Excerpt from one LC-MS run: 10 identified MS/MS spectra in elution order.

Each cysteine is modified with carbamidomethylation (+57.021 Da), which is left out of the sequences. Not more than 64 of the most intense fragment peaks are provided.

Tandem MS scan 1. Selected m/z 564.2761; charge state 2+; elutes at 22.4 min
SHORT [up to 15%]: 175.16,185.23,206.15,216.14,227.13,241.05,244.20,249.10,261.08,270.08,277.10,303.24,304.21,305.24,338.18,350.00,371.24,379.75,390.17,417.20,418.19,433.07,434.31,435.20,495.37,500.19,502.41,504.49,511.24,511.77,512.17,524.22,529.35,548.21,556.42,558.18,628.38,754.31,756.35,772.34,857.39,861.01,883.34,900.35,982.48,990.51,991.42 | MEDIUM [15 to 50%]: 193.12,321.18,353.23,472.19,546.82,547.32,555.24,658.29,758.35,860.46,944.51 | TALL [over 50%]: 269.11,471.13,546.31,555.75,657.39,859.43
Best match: HMSDPSVQVK
How sure: 99%
Identified fragments: 657.39: y6, 772.34: y7, 859.43: y8, 990.51: y9, 269.11: b2, 471.13: b4, 754.31: b7, 338.18: b3-H2O, 241.05: a2, 555.75: p-H2O^2+, 472.19: b4 isotope, 658.29: y6 isotope, 860.46: y8 isotope

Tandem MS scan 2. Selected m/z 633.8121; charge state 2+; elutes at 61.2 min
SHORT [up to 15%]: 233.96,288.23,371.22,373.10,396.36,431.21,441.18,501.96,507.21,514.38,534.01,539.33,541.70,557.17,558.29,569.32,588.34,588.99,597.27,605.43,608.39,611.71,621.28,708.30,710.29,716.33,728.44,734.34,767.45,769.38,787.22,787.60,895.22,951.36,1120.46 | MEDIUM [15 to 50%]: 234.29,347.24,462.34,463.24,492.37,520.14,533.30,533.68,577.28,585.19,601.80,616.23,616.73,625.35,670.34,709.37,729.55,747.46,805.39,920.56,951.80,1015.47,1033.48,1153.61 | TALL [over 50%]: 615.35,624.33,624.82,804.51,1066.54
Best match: ISDM[Oxidation]GLTADISK
How sure: 99%
Identified fragments: 234.29: y2, 347.24: y3, 462.34: y4, 533.30: y5, 747.46: y7, 804.51: y8, 1066.54: y10, 533.68: y10^2+, 1153.61: y11, 577.28: y11^2+, 520.14: b5, 734.34: b7, 920.56: b9, 1033.48: b10, 615.35: b6-H2O, 716.33: b7-H2O, 1015.47: b10-H2O, 288.23: a3, 624.82: p-H2O^2+, 616.23: b6-H2O isotope

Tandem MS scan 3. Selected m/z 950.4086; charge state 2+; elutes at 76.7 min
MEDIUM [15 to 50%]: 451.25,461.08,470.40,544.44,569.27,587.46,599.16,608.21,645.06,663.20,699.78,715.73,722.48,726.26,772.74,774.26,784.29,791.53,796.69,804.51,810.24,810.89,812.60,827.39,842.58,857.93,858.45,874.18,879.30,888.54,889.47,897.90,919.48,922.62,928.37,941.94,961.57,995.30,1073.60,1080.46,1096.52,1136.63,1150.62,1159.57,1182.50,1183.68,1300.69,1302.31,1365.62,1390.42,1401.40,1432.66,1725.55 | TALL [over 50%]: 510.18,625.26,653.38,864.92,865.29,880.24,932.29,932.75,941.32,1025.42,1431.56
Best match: GNPTVECDVTTTDGMFR
How sure: 99%
Identified fragments: 510.18: y4, 625.26: y5, 726.26: y6, 827.39: y7, 928.37: y8, 1431.56: y12, 864.92: y15^2+, 1390.42: b13, 1725.55: b16, 451.25: b5-H2O, 941.32: p-H2O^2+, 1432.66: y12 isotope

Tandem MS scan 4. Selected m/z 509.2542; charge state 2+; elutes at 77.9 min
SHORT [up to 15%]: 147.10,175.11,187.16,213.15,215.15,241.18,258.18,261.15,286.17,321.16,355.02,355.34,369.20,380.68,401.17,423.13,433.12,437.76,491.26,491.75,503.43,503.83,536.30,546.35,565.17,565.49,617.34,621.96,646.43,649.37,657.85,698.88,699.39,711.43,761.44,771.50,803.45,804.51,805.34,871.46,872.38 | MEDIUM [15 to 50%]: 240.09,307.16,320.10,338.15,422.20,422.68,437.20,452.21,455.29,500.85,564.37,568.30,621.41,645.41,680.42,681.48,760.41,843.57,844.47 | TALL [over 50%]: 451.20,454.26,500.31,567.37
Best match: SSYLIFCK
How sure: 99%
Identified fragments: 307.16: y2, 454.26: y3, 567.37: y4, 680.42: y5, 843.57: y6, 422.20: y6^2+, 175.11: b2, 338.15: b3, 451.20: b4, 564.37: b5, 711.43: b6, 871.46: b7, 437.20: y3-NH3, 320.10: b3-H2O, 546.35: b5-H2O, 500.31: p-H2O^2+, 452.21: b4 isotope, 455.29: y3 isotope, 568.30: y4 isotope, 681.48: y5 isotope, 844.47: y6 isotope, 872.38: b7 isotope

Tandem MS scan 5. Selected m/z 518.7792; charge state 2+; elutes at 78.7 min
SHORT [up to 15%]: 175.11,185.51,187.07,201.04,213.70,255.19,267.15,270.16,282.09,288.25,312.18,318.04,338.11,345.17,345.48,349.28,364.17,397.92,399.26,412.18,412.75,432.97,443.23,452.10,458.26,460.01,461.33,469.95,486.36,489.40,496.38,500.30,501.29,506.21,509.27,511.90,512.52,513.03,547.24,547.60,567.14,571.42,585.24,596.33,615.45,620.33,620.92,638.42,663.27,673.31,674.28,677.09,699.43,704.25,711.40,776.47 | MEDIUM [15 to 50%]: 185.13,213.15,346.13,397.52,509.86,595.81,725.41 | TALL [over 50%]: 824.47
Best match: LVVSWNYR
How sure: 99%
Identified fragments: 175.11: y1, 338.11: y2, 452.10: y3, 638.42: y4, 725.41: y5, 824.47: y6, 412.75: y6^2+, 213.15: b2, 312.18: b3, 399.26: b4, 585.24: b5, 699.43: b6, 185.13: a2, 509.86: p-H2O^2+

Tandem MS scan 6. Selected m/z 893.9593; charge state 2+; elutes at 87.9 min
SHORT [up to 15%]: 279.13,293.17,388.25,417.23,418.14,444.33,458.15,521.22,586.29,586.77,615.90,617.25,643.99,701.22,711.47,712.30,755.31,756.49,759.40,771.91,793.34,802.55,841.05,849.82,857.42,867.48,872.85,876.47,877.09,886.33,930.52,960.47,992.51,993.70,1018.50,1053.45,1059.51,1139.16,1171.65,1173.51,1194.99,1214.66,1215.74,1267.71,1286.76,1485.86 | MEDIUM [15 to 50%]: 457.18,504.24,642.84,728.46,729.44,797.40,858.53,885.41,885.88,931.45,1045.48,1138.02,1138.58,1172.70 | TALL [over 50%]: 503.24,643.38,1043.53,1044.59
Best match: [Gln->pyro-Glu]-QLYDLKGEEPTINGVK
How sure: 90%
Identified fragments: 417.23: y4, 728.46: y7, 857.42: y8, 1043.53: y10, 1171.65: y11, 586.29: y11^2+, 642.84: y12^2+, 388.25: b3, 503.24: b4, 930.52: b8, 1059.51: b9, 711.47: y7-NH3, 1267.71: y12-NH3, 1138.58: b10-H2O, 504.24: b4 isotope

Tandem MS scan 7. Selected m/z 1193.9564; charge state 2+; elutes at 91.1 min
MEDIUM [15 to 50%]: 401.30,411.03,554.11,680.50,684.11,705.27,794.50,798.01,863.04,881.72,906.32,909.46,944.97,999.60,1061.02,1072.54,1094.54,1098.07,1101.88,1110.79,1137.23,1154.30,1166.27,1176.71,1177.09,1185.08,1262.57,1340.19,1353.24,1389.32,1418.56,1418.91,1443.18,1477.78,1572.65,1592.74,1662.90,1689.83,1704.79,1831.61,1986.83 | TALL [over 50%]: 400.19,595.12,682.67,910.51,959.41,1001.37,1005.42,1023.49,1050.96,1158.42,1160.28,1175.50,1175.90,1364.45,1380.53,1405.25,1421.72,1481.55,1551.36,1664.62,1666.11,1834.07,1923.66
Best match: M[Oxidation]FGTGPEDATPLEDDEAMQDDS
How sure: 90%
Identified fragments: 595.12: y5, 910.51: y8, 1154.30: y10, 1364.45: y12, 1023.49: b10, 1592.74: b15, 1923.66: b18, 1005.42: b10-H2O, 1185.08: p-H2O^2+

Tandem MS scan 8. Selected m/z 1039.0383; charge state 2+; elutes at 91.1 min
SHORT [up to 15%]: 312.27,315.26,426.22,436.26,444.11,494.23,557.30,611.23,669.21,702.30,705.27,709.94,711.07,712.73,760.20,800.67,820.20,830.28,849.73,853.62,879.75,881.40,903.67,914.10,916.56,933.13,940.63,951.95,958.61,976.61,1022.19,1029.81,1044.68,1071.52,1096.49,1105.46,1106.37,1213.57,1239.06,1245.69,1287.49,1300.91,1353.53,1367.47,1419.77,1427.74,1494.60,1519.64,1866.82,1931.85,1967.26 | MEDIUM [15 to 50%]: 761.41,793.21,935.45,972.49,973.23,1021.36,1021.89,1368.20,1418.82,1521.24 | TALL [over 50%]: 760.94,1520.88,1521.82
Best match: EAQDLPPLAVAGPLSPSSAEK
How sure: 90%
Identified fragments: 705.27: y7, 972.49: y10, 1213.57: y13, 712.73: y15^2+, 1520.88: y16, 760.94: y16^2+, 444.11: b4, 557.30: b5, 935.45: b9, 1105.46: b11, 312.27: b3-NH3, 426.22: b4-H2O

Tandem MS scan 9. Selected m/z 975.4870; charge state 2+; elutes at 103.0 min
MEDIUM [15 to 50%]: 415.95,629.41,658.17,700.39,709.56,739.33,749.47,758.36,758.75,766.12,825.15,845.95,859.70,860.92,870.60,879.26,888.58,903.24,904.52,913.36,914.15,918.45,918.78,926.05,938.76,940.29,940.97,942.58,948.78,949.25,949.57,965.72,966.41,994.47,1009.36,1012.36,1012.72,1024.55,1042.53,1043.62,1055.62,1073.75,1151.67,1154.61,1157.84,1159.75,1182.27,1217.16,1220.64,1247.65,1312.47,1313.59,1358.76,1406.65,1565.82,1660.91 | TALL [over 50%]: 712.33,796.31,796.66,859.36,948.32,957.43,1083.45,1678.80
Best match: VSCSSASDLAIFQQALPR
How sure: 90%
Identified fragments: 712.33: y6, 859.36: y7, 1043.62: y9, 1358.76: y12, 758.75: y14^2+, 926.05: y17^2+, 1565.82: b15, 1678.80: b16, 1220.64: b12-H2O, 766.12: a8, 966.41: p-H2O^2+

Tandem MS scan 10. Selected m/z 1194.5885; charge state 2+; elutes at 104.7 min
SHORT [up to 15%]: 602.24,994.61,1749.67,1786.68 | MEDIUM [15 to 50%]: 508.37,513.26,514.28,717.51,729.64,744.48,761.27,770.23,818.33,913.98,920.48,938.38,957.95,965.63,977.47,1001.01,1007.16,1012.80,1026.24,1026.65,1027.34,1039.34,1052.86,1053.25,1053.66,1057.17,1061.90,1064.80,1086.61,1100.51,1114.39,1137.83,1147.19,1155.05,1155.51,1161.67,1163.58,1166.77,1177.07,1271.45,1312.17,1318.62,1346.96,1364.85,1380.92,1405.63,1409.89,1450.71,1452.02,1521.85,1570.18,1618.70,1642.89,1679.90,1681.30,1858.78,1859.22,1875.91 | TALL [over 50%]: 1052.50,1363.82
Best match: AASFASSSGTASPTISFGFTPLQR
How sure: 90%
Identified fragments: 513.26: y4, 761.27: y6, 818.33: y7, 965.63: y8, 1052.50: y9, 1363.82: y12, 1450.71: y13, 1521.85: y14, 1679.90: y16, 938.38: b11, 1875.91: b20, 744.48: y6-NH3, 920.48: b11-H2O, 1318.62: b15-H2O, 1405.63: b16-H2O, 1364.85: y12 isotope

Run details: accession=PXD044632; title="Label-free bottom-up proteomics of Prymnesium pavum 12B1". Taxonomy: Prymnesium parvum. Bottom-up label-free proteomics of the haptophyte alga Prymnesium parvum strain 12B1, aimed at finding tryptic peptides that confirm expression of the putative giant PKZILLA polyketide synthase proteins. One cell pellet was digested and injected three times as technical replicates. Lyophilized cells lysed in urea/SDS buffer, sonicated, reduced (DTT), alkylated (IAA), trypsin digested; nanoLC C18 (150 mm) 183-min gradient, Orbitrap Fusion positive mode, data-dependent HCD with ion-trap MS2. Conditions of this sample: strain: 12B1; material: lyophilized cell pellet; extract: tryptic peptides (urea/SDS lysate). Proteins were digested with trypsin. Instrument: Orbitrap Fusion (fragmentation by CID). Low-resolution MS/MS; allow 0.5 m/z on fragment masses.